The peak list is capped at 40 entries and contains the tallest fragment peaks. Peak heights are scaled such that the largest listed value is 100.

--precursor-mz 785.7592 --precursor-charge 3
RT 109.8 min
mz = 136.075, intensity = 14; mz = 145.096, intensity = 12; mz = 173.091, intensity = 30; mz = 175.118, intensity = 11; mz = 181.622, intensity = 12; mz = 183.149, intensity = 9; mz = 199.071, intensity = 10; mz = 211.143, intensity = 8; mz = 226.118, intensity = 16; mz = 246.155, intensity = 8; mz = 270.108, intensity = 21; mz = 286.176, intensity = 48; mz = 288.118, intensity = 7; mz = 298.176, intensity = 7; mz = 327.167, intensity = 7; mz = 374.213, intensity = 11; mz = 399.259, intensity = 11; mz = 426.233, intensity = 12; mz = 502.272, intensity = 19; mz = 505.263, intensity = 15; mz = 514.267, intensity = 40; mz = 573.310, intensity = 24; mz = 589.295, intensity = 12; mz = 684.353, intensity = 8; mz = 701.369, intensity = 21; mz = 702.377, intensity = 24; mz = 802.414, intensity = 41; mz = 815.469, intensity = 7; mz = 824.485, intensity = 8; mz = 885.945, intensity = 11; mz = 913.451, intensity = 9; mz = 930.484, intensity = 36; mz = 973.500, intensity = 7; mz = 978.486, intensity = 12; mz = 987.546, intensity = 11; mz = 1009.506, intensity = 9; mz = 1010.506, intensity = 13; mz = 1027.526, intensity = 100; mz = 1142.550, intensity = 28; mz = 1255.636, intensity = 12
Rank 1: TAILPLSQYLLDPQTQAQQAR
Confidence: 99%
Other candidates: none in contention
Chemical formula: C104H171N29O33 | Share of listed intensity explained: 82%
Ions assigned:
136.075	imm(Y)
145.096	a2
173.091	b2
175.118	y1
183.149	int LP-CO
211.143	int LP
226.118	int PQ
246.155	y2
286.176	b3
298.176	int PLS
327.167	int PQT
374.213	y3
399.259	b4
426.233	int PLSQ
502.272	y4
505.263	y9-H2O 2+
514.267	y9 2+
573.310	y5
589.295	int PLSQY
701.369	y6
702.377	int PLSQYL
802.414	y7
824.485	b8
913.451	y8-NH3
987.546	b9
1009.506	y9-H2O
1010.506	y9-NH3
1027.526	y9
1142.550	y10
1255.636	y11

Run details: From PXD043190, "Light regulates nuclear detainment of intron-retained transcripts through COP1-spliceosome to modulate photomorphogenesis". organism=Arabidopsis thaliana. Recorded for this sample: genotype: DCS3 overexpression (HA tag); treatment: immunoprecipitation bait DCS3 (HA tag). Digestion protease: trypsin. Instrument used: Orbitrap Fusion. Fragmentation used: HCD.